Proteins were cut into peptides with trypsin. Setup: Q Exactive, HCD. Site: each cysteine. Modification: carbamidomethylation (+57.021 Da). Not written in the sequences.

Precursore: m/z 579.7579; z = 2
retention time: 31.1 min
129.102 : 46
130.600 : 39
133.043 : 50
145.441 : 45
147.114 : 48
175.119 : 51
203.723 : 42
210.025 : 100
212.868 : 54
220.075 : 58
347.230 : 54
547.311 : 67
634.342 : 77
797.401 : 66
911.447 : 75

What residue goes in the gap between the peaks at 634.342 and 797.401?
The separation is 163.059, consistent with tyrosine (Y) at residue mass 163.063.

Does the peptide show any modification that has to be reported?
None.

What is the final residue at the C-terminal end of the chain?
K = lysine.

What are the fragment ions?
147.114: y1 +K
347.230: y3 +SL
547.311: y5 +AE
634.342: y6 +S
797.401: y7 +Y
911.447: y8 +N
129.102: y1-H2O
133.043: a1
220.075: a2

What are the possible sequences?
CSNYSAESLK
Match confidence: almost certain, 99%

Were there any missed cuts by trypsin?
Missed sites: 0.